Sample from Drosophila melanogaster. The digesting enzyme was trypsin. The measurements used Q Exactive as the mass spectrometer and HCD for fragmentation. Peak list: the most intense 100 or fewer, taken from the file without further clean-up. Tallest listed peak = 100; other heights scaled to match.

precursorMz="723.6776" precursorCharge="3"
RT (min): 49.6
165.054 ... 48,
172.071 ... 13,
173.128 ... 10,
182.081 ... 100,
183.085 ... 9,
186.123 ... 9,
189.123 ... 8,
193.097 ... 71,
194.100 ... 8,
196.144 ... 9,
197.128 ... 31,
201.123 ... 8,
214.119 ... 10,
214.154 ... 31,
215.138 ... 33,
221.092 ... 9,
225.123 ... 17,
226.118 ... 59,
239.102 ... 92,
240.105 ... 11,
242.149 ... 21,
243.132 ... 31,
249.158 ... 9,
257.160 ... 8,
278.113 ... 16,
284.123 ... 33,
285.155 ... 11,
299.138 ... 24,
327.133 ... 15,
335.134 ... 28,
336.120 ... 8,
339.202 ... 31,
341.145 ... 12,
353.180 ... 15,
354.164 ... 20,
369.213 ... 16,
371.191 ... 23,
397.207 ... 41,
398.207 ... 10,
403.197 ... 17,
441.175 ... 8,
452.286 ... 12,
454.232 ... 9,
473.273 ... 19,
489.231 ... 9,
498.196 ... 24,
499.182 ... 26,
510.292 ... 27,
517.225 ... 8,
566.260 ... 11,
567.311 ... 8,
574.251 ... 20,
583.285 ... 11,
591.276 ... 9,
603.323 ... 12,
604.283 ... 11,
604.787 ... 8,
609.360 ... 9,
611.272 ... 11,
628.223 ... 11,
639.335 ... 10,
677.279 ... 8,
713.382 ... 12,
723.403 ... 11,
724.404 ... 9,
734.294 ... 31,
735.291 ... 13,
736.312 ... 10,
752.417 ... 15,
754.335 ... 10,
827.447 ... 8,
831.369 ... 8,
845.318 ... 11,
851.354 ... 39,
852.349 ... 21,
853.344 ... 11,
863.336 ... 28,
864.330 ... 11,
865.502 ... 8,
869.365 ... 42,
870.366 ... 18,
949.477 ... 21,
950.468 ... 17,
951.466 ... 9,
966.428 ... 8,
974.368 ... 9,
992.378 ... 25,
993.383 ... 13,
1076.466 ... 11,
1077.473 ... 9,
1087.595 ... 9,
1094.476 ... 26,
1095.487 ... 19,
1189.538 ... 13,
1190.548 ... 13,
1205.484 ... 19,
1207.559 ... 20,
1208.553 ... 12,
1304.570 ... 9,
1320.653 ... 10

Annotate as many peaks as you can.
* 182.081 = y1 +Y
* 239.102 = y2 +G
* 242.149 = b2 +QI
* 371.191 = b3 +E
* 591.276 = b5 +YG
* 754.335 = b6 +Y
* 869.365 = b7 +D
* 1094.476 = b9 +PQ
* 1207.559 = b10 +L
* 1320.653 = b11 +I
* 221.092 = y2-H2O
* 225.123 = b2-NH3
* 353.180 = b3-H2O
* 354.164 = b3-NH3
* 517.225 = b4-NH3
* 574.251 = b5-NH3
* 851.354 = b7-H2O
* 1076.466 = b9-H2O
* 214.154 = a2
* 285.155 = internal-NGI
* 335.134 = internal-YNG
* 336.120 = internal-GYD
* 339.202 = internal-PQL
* 341.145 = internal-DPQ
* 441.175 = internal-YYN
* 452.286 = internal-PQLI
* 454.232 = internal-DPQL
* 498.196 = internal-YYNG
* 499.182 = internal-YGYD
* 183.085 = y1 isotope
* 240.105 = y2 isotope
* 852.349 = b7-H2O isotope
* 870.366 = b7 isotope
* 1077.473 = b9-H2O isotope
* 1095.487 = b9 isotope
* 1208.553 = b10 isotope

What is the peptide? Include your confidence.
#1 QIEYGYDPQLIYYNGIGY | 99%

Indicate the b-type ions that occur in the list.
b2, b3, b5, b6, b7, b9, b10 and b11.

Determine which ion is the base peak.
You are looking at y1 at m/z 182.081, which corresponds to the last residue (Y), charge 1+.

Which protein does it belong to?
Larval serum protein 1 gamma chain (Lsp1gamma, P11997), residues 352 to 369.

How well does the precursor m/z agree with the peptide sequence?
The calculated value is m/z 723.6774, and the resulting error is +0.3 ppm.